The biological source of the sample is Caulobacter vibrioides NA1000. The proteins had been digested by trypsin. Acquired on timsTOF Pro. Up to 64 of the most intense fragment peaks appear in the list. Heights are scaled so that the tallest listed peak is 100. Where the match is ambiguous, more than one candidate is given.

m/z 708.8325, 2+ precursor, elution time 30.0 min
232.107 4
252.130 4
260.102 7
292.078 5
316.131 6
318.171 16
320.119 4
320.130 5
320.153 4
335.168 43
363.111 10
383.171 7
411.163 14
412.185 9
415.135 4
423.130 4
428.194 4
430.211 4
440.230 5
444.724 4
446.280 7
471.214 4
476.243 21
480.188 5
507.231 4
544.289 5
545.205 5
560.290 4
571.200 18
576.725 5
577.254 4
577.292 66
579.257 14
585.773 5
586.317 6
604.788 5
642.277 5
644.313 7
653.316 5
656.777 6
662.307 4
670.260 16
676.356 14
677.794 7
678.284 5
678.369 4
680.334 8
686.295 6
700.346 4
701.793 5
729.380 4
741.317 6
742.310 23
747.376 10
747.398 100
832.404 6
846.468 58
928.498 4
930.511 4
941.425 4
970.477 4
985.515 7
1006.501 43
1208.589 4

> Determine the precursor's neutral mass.
It is 1415.650 Da, since (m/z − 1.00728) × 2 gives that value.

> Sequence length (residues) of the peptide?
The peptide has 14 residues.

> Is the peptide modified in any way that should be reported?
Yes, it carries cyclisation to pyroglutamate on the N-terminus and carbamidomethylation on C5.

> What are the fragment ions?
318.171 -> y3 +NGK, 476.243 -> y5 +GT, 577.292 -> y6 +T, 676.356 -> y7 +V, 747.398 -> y8 +A, 846.468 -> y9 +V, 1006.501 -> y10 +C(+57.02), 1208.589 -> y12 +AM, 604.788 -> y12++, 653.316 -> y13++ +P, 411.163 -> b4, 571.200 -> b5 +C(+57.02), 670.260 -> b6 +V, 741.317 -> b7 +A, 941.425 -> b9 +VT, 729.380 -> y8-H2O, 644.313 -> y13-H2O++, 252.130 -> a3, 383.171 -> a4, 292.078 -> int(MC(+57.02)), 430.211 -> int(C(+57.02)VAV)

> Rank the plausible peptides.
{"(-17.03)-QPAMC(+57.02)VAVTGTNGK": "confident"}

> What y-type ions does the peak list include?
y3, y5, y6, y7, y8, y9, y10, y12 and y13.

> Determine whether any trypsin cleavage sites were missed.
There are none.